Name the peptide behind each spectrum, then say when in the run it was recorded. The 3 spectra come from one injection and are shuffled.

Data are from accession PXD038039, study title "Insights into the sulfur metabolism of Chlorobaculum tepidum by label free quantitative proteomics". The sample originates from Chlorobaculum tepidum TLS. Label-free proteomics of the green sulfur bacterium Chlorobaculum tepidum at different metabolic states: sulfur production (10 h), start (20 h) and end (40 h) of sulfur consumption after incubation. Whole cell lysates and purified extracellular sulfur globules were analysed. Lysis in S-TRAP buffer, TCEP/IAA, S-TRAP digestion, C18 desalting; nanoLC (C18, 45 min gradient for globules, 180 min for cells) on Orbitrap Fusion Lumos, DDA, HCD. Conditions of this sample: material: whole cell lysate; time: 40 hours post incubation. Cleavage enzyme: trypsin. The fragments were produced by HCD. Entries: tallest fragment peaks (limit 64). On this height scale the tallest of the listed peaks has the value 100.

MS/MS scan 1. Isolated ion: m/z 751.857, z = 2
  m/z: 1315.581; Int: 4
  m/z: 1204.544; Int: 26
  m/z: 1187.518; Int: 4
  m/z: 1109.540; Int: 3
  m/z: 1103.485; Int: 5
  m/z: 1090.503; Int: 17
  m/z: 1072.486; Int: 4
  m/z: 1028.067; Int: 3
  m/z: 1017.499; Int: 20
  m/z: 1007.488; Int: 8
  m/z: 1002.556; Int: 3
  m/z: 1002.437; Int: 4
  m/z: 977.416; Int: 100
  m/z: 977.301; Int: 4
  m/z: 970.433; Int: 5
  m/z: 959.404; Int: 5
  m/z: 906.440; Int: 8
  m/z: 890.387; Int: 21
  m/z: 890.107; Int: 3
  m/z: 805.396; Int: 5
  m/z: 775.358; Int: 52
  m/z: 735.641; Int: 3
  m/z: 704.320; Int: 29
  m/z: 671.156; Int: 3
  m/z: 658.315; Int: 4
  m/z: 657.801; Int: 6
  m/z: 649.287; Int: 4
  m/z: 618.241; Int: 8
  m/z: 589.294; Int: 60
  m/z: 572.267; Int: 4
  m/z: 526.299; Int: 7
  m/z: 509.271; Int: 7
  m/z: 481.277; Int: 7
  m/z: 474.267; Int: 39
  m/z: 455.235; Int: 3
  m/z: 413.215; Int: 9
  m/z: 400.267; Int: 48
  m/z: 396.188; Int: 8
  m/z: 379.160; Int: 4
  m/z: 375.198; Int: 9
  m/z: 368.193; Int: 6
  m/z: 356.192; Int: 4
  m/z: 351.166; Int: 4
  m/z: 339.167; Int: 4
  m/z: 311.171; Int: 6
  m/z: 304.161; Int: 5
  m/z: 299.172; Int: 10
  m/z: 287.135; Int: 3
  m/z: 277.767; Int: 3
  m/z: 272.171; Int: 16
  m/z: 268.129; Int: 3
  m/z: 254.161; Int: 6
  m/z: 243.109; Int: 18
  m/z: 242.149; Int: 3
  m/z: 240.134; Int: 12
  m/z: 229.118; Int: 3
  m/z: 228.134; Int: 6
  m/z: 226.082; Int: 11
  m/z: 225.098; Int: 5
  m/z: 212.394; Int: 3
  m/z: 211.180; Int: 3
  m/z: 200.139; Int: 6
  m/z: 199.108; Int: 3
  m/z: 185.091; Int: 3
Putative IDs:
#1 GLQNISDAN(+0.98)DVAER, probability 99%
Marked peaks:
  m/z: 1315.581; Int: 4 (y12-NH3+)
  m/z: 1204.544; Int: 26 (y11+)
  m/z: 1187.518; Int: 4 (y11-NH3+)
  m/z: 1109.540; Int: 3 (none)
  m/z: 1103.485; Int: 5 (none)
  m/z: 1090.503; Int: 17 (y10+)
  m/z: 1072.486; Int: 4 (y10-H2O+)
  m/z: 1028.067; Int: 3 (none)
  m/z: 1017.499; Int: 20 (none)
  m/z: 1007.488; Int: 8 (none)
  m/z: 1002.556; Int: 3 (none)
  m/z: 1002.437; Int: 4 (none)
  m/z: 977.416; Int: 100 (y9+)
  m/z: 977.301; Int: 4 (none)
  m/z: 970.433; Int: 5 (none)
  m/z: 959.404; Int: 5 (y9-H2O+)
  m/z: 906.440; Int: 8 (none)
  m/z: 890.387; Int: 21 (y8+)
  m/z: 890.107; Int: 3 (none)
  m/z: 805.396; Int: 5 (none)
  m/z: 775.358; Int: 52 (y7+)
  m/z: 735.641; Int: 3 (none)
  m/z: 704.320; Int: 29 (y6+)
  m/z: 671.156; Int: 3 (none)
  m/z: 658.315; Int: 4 (none)
  m/z: 657.801; Int: 6 (y12-H2O++)
  m/z: 649.287; Int: 4 (none)
  m/z: 618.241; Int: 8 (none)
  m/z: 589.294; Int: 60 (y5+)
  m/z: 572.267; Int: 4 (y5-NH3+)
  m/z: 526.299; Int: 7 (b5+)
  m/z: 509.271; Int: 7 (b5-NH3+)
  m/z: 481.277; Int: 7 (none)
  m/z: 474.267; Int: 39 (y4+)
  m/z: 455.235; Int: 3 (none)
  m/z: 413.215; Int: 9 (b4+)
  m/z: 400.267; Int: 48 (none)
  m/z: 396.188; Int: 8 (b4-NH3+)
  m/z: 379.160; Int: 4 (none)
  m/z: 375.198; Int: 9 (y3+)
  m/z: 368.193; Int: 6 (none)
  m/z: 356.192; Int: 4 (int LQN)
  m/z: 351.166; Int: 4 (none)
  m/z: 339.167; Int: 4 (none)
  m/z: 311.171; Int: 6 (none)
  m/z: 304.161; Int: 5 (y2+)
  m/z: 299.172; Int: 10 (b3+)
  m/z: 287.135; Int: 3 (y2-NH3+)
  m/z: 277.767; Int: 3 (none)
  m/z: 272.171; Int: 16 (none)
  m/z: 268.129; Int: 3 (none)
  m/z: 254.161; Int: 6 (none)
  m/z: 243.109; Int: 18 (int QN)
  m/z: 242.149; Int: 3 (int LQ)
  m/z: 240.134; Int: 12 (none)
  m/z: 229.118; Int: 3 (none)
  m/z: 228.134; Int: 6 (int NI)
  m/z: 226.082; Int: 11 (none)
  m/z: 225.098; Int: 5 (none)
  m/z: 212.394; Int: 3 (none)
  m/z: 211.180; Int: 3 (none)
  m/z: 200.139; Int: 6 (int NI-CO)
  m/z: 199.108; Int: 3 (none)
  m/z: 185.091; Int: 3 (none)
Recorded at 70.5 min

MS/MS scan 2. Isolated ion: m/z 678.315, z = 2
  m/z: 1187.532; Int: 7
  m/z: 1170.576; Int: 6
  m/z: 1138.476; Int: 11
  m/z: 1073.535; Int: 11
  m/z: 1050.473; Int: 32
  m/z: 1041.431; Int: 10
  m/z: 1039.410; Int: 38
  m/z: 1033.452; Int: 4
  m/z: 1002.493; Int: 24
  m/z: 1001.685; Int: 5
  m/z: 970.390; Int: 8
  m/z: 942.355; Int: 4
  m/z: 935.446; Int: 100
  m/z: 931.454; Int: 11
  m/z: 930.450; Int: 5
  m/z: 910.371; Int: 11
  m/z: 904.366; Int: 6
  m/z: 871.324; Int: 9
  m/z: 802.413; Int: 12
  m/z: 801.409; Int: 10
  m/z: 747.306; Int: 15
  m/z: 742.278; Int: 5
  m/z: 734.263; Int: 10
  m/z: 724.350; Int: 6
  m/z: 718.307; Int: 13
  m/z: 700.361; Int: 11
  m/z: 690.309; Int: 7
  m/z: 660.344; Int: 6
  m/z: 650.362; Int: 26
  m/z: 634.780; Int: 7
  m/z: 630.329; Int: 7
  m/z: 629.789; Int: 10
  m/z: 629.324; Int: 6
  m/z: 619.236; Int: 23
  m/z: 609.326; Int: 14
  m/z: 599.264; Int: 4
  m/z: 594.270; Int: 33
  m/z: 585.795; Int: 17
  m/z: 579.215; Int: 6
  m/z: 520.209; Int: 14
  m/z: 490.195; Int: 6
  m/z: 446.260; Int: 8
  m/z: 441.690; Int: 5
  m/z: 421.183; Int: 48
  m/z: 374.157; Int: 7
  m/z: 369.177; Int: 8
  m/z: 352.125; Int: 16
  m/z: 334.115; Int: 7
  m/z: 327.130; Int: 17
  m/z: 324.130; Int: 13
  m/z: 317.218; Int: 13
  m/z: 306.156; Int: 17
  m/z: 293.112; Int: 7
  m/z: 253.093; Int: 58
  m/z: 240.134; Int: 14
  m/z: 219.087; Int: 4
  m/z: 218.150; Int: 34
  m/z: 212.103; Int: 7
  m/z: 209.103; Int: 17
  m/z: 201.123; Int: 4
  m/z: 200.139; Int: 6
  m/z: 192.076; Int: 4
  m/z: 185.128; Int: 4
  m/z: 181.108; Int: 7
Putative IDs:
#1 PAHDPNDYEVAK, probability 99%
Marked peaks:
  m/z: 1187.532; Int: 7 (y10+)
  m/z: 1170.576; Int: 6 (none)
  m/z: 1138.476; Int: 11 (b10+)
  m/z: 1073.535; Int: 11 (none)
  m/z: 1050.473; Int: 32 (y9+)
  m/z: 1041.431; Int: 10 (none)
  m/z: 1039.410; Int: 38 (b9+)
  m/z: 1033.452; Int: 4 (y9-NH3+)
  m/z: 1002.493; Int: 24 (none)
  m/z: 1001.685; Int: 5 (none)
  m/z: 970.390; Int: 8 (none)
  m/z: 942.355; Int: 4 (none)
  m/z: 935.446; Int: 100 (y8+)
  m/z: 931.454; Int: 11 (none)
  m/z: 930.450; Int: 5 (none)
  m/z: 910.371; Int: 11 (b8+)
  m/z: 904.366; Int: 6 (none)
  m/z: 871.324; Int: 9 (none)
  m/z: 802.413; Int: 12 (none)
  m/z: 801.409; Int: 10 (none)
  m/z: 747.306; Int: 15 (b7+)
  m/z: 742.278; Int: 5 (none)
  m/z: 734.263; Int: 10 (none)
  m/z: 724.350; Int: 6 (y6+)
  m/z: 718.307; Int: 13 (int PNDYEV)
  m/z: 700.361; Int: 11 (none)
  m/z: 690.309; Int: 7 (none)
  m/z: 660.344; Int: 6 (none)
  m/z: 650.362; Int: 26 (none)
  m/z: 634.780; Int: 7 (none)
  m/z: 630.329; Int: 7 (none)
  m/z: 629.789; Int: 10 (y11++)
  m/z: 629.324; Int: 6 (none)
  m/z: 619.236; Int: 23 (int PNDYE)
  m/z: 609.326; Int: 14 (y5+)
  m/z: 599.264; Int: 4 (none)
  m/z: 594.270; Int: 33 (y10++)
  m/z: 585.795; Int: 17 (none)
  m/z: 579.215; Int: 6 (none)
  m/z: 520.209; Int: 14 (b9++)
  m/z: 490.195; Int: 6 (int PNDY)
  m/z: 446.260; Int: 8 (y4+)
  m/z: 441.690; Int: 5 (none)
  m/z: 421.183; Int: 48 (b4+)
  m/z: 374.157; Int: 7 (b7++)
  m/z: 369.177; Int: 8 (none)
  m/z: 352.125; Int: 16 (none)
  m/z: 334.115; Int: 7 (none)
  m/z: 327.130; Int: 17 (int DPN)
  m/z: 324.130; Int: 13 (int AHD)
  m/z: 317.218; Int: 13 (y3+)
  m/z: 306.156; Int: 17 (b3+)
  m/z: 293.112; Int: 7 (int YE)
  m/z: 253.093; Int: 58 (int HD)
  m/z: 240.134; Int: 14 (none)
  m/z: 219.087; Int: 4 (none)
  m/z: 218.150; Int: 34 (y2+)
  m/z: 212.103; Int: 7 (int PN)
  m/z: 209.103; Int: 17 (int AH)
  m/z: 201.123; Int: 4 (y2-NH3+)
  m/z: 200.139; Int: 6 (y2-H2O+)
  m/z: 192.076; Int: 4 (none)
  m/z: 185.128; Int: 4 (none)
  m/z: 181.108; Int: 7 (int AH-CO)
Recorded at 57.7 min

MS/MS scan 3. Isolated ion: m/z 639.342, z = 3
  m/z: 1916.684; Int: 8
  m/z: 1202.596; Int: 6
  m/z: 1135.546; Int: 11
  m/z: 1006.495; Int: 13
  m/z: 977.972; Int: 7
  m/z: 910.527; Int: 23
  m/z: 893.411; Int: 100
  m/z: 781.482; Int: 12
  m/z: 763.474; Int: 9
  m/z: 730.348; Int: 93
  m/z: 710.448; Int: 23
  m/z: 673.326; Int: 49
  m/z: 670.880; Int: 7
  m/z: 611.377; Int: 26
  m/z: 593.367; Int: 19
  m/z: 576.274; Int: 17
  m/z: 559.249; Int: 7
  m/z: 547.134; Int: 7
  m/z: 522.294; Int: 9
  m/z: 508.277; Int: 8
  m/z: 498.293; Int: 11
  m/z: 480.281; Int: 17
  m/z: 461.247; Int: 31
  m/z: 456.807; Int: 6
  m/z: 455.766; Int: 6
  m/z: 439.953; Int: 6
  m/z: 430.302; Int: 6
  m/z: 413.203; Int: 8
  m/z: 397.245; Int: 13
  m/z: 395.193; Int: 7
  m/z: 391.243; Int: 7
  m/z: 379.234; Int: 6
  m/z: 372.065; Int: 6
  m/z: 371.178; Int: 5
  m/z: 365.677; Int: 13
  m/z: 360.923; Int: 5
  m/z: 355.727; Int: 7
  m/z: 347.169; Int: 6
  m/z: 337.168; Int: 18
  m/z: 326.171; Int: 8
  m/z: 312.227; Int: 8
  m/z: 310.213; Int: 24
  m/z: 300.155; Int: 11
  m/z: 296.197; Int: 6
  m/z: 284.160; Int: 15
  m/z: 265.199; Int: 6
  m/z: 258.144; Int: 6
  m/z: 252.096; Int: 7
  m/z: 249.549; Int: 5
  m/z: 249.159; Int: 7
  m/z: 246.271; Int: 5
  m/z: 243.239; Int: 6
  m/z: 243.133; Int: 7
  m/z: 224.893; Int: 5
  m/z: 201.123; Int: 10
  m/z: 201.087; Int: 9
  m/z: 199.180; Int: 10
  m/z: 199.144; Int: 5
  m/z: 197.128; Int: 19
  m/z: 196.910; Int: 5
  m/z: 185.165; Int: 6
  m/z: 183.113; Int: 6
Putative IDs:
#1 PVLSTIVAEIYGPDQASR, probability 99%
Marked peaks:
  m/z: 1916.684; Int: 8 (none)
  m/z: 1202.596; Int: 6 (none)
  m/z: 1135.546; Int: 11 (y10+)
  m/z: 1006.495; Int: 13 (y9+)
  m/z: 977.972; Int: 7 (none)
  m/z: 910.527; Int: 23 (b9+)
  m/z: 893.411; Int: 100 (y8+)
  m/z: 781.482; Int: 12 (b8+)
  m/z: 763.474; Int: 9 (b8-H2O+)
  m/z: 730.348; Int: 93 (y7+)
  m/z: 710.448; Int: 23 (b7+)
  m/z: 673.326; Int: 49 (y6+)
  m/z: 670.880; Int: 7 (none)
  m/z: 611.377; Int: 26 (b6+)
  m/z: 593.367; Int: 19 (b6-H2O+)
  m/z: 576.274; Int: 17 (y5+)
  m/z: 559.249; Int: 7 (y5-NH3+)
  m/z: 547.134; Int: 7 (none)
  m/z: 522.294; Int: 9 (none)
  m/z: 508.277; Int: 8 (none)
  m/z: 498.293; Int: 11 (b5+)
  m/z: 480.281; Int: 17 (b5-H2O+)
  m/z: 461.247; Int: 31 (y4+)
  m/z: 456.807; Int: 6 (none)
  m/z: 455.766; Int: 6 (none)
  m/z: 439.953; Int: 6 (none)
  m/z: 430.302; Int: 6 (none)
  m/z: 413.203; Int: 8 (none)
  m/z: 397.245; Int: 13 (b4+)
  m/z: 395.193; Int: 7 (none)
  m/z: 391.243; Int: 7 (none)
  m/z: 379.234; Int: 6 (b4-H2O+)
  m/z: 372.065; Int: 6 (none)
  m/z: 371.178; Int: 5 (none)
  m/z: 365.677; Int: 13 (y7++)
  m/z: 360.923; Int: 5 (none)
  m/z: 355.727; Int: 7 (none)
  m/z: 347.169; Int: 6 (none)
  m/z: 337.168; Int: 18 (y6++)
  m/z: 326.171; Int: 8 (none)
  m/z: 312.227; Int: 8 (none)
  m/z: 310.213; Int: 24 (b3+)
  m/z: 300.155; Int: 11 (int VAE)
  m/z: 296.197; Int: 6 (none)
  m/z: 284.160; Int: 15 (none)
  m/z: 265.199; Int: 6 (none)
  m/z: 258.144; Int: 6 (none)
  m/z: 252.096; Int: 7 (none)
  m/z: 249.549; Int: 5 (none)
  m/z: 249.159; Int: 7 (none)
  m/z: 246.271; Int: 5 (none)
  m/z: 243.239; Int: 6 (none)
  m/z: 243.133; Int: 7 (int EI)
  m/z: 224.893; Int: 5 (none)
  m/z: 201.123; Int: 10 (int LS)
  m/z: 201.087; Int: 9 (int AE)
  m/z: 199.180; Int: 10 (none)
  m/z: 199.144; Int: 5 (none)
  m/z: 197.128; Int: 19 (b2+)
  m/z: 196.910; Int: 5 (none)
  m/z: 185.165; Int: 6 (none)
  m/z: 183.113; Int: 6 (int LS-H2O)
Recorded at 164.2 min